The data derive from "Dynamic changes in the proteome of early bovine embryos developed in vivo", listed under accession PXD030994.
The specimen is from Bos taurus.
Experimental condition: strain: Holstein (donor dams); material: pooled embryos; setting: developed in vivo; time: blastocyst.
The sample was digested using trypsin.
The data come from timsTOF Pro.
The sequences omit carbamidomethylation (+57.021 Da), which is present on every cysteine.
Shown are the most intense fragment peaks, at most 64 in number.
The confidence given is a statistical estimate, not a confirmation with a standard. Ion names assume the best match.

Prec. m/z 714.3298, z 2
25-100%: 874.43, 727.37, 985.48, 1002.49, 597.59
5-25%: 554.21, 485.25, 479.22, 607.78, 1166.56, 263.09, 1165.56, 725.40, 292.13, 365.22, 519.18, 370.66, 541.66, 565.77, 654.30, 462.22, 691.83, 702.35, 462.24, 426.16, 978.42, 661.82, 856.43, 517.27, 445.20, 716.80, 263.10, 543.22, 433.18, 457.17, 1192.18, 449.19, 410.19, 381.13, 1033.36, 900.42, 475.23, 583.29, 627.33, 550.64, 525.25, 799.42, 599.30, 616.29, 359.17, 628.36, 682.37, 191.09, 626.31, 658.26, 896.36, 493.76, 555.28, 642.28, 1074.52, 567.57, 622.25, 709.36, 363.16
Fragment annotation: 365.22 (y3), 626.31 (y5), 727.37 (y6), 874.43 (y7), 1002.49 (y8), 1165.56 (y9), 583.29 (y9 2+), 263.10 (b2), 426.16 (b3), 554.21 (b4), 462.24 (y4-NH3), 709.36 (y6-H2O), 856.43 (y7-H2O), 985.48 (y8-NH3), 292.13 (internal-YQ), 363.16 (internal-TFN), 1166.56 (y9 M+1)
Interpretation: DFYQFTFNFAK
Estimated confidence: 99%
Chemical formula: C71H90N14O18
Error: -7.5 ppm
Cleavages seen: 6 of 10
Protein match: DCN1-like protein (DCUN1D1, A0A3Q1MAB7)
Residues: 171-181